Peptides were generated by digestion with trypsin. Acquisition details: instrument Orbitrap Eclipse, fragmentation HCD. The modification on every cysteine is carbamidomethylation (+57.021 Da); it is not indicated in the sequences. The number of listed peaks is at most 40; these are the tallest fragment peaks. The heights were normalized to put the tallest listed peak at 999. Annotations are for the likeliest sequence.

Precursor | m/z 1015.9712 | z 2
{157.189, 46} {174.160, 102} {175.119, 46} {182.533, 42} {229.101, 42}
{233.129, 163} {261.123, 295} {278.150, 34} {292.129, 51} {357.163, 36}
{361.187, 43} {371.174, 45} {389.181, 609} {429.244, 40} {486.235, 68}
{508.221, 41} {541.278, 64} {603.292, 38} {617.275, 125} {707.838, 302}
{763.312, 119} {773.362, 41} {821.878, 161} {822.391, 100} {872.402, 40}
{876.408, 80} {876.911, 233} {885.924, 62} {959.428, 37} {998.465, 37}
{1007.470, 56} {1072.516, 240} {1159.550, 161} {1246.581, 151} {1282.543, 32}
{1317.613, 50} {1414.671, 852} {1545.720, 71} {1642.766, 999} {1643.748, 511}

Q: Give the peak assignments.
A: y1 +R at 175.119 | y6 at 603.292 | y7 +C at 763.312 | y8 +I at 876.408 | y10 +PV at 1072.516 | y11 +S at 1159.550 | y12 +S at 1246.581 | y13 +A at 1317.613 | y14 +P at 1414.671 | y14^2 at 707.838 | y15 +M at 1545.720 | y15^2 at 773.362 | y16 +P at 1642.766 | y16^2 at 821.878 | y17^2 +Q at 885.924 | b2 +PY at 261.123 | b3 +Q at 389.181 | b4 +P at 486.235 | b5 +M at 617.275 | b8 +PAS at 872.402 | b9 +S at 959.428 | y17-H2O^2 at 876.911 | b3-H2O at 371.174 | a2 at 233.129 | a3 at 361.187 | precursor-NH3^2 at 1007.470 | internal PM at 229.101 | internal YQ at 292.129 | internal PVICA at 541.278

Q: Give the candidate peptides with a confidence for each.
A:
- PYQPMPASSPVICAGGQDR [near certain, 99%]

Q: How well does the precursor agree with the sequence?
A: Calculation gives m/z 1015.9748, hence an error of -3.5 ppm.

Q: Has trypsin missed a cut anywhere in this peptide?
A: None.

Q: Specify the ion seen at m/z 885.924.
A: Identity of m/z 885.924: y17^2 - the last 17 residues (QPMPASSPVICAGGQDR), charge 2+.